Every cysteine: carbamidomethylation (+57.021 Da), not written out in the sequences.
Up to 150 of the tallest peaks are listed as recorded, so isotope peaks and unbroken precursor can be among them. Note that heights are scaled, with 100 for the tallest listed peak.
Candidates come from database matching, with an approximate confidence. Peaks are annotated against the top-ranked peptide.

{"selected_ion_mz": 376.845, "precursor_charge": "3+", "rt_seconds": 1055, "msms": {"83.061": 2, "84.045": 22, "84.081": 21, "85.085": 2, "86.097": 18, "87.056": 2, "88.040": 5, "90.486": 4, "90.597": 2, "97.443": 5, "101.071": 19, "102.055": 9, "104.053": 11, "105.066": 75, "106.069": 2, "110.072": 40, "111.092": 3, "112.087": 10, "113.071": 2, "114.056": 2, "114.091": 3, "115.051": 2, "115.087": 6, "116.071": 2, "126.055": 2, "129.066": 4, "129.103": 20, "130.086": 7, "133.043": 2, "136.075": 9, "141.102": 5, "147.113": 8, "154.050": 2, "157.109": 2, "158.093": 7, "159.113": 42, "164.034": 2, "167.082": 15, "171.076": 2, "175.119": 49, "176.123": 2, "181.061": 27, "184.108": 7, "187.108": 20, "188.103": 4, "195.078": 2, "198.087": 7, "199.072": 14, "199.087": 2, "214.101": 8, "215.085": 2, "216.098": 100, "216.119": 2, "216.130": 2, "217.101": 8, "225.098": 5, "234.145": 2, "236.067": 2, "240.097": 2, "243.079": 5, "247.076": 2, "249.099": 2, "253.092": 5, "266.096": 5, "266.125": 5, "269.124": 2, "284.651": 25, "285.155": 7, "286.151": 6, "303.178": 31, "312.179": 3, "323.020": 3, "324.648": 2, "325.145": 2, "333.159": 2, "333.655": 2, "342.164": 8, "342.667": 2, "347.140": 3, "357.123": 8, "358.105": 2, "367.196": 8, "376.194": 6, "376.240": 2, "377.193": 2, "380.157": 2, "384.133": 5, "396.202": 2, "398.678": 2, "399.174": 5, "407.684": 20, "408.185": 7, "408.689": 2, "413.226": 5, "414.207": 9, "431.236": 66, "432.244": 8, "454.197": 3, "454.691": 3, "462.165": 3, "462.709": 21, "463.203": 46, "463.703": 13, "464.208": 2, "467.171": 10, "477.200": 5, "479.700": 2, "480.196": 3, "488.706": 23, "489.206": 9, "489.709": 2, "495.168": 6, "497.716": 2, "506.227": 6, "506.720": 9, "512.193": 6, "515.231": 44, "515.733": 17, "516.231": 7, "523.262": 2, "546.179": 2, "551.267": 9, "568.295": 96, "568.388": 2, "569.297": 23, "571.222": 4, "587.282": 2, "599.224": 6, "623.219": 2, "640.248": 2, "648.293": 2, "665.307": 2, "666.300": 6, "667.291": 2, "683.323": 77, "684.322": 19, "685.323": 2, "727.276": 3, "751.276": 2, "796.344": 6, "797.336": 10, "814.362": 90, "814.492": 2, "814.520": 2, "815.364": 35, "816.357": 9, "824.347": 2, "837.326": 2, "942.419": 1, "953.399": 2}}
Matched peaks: 216.10 (internal SQ), 568.30 (y(4)+), 814.36 (y(6)+), 683.32 (y(5)+), 431.24 (y(3)+), 175.12 (y(1)+), 463.20 (y(7)-NH3++), 515.23 (y(8)++), 159.11 (a(2)+), 110.07 (imm. H), 815.36 (y(6)+ iso1), 303.18 (y(2)+), 284.65 (y(4)++), 569.30 (y(4)+ iso1), 84.05 (imm. Q-NH3), 462.71 (y(7)-H2O++), 187.11 (b(2)+), 407.68 (y(6)++), 684.32 (y(5)+ iso1), 101.07 (imm. Q), 515.73 (y(8)++ iso1), 463.70 (y(7)-NH3++ iso1), 104.05 (imm. M), 797.34 (y(6)-NH3+), 112.09 (imm. R-NH3), 506.72 (y(8)-NH3++), 551.27 (y(4)-NH3+), 414.21 (y(3)-NH3+), 432.24 (y(3)+ iso1), 217.10 (internal SQ iso1), 342.16 (y(5)++), 408.19 (y(6)++ iso1), 198.09 (internal SQ-H2O), 285.16 (y(4)++ iso1), 158.09 (y(1)-NH3+), 516.23 (y(8)++ iso2), 666.30 (y(5)-NH3+), 506.23 (y(8)-H2O++), 796.34 (y(6)-H2O+), 286.15 (y(2)-NH3+), 512.19 (internal QMDH), 225.10 (internal DH-CO), 384.13 (internal MDH), 413.23 (y(3)-H2O+), 399.17 (y(6)-NH3++), 266.13 (internal HQ), 253.09 (internal DH), 88.04 (imm. D), 188.10 (internal SQ-CO), 347.14 (internal SQM), 462.17 (internal SQMD), 176.12 (y(1)+ iso1), 157.11 (y(1)-H2O+), 216.12 (y(3)++), 408.69 (y(6)++ iso2), 333.66 (y(5)-NH3++), 333.16 (y(5)-H2O++), 342.67 (y(5)++ iso1), 398.68 (y(6)-H2O++), 247.08 (internal MD), 464.21 (y(7)-NH3++ iso2), 665.31 (y(5)-H2O+), 685.32 (y(5)+ iso2), 942.42 (y(7)+)
Rank 1: VSQMDHQQR [0.99]
Calculated mass: 1127.5142 Da
Matched intensity: 70%
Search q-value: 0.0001
Taxon: Mus musculus

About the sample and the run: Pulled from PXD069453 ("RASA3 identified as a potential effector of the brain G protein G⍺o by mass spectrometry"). Sample organism: Mus musculus. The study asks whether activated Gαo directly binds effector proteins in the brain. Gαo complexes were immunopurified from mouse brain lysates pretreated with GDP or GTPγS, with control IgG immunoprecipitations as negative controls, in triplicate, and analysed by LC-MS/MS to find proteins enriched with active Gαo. Sample details: material: whole brain lysate immunoprecipitate; treatment: anti-Gαo IP, GTPγS; dose: 100 µM nucleotide; extract: gel plug in-gel tryptic digest. Proteins were proteolysed with trypsin. Mass spectrometer Q Exactive Plus, fragmentation HCD.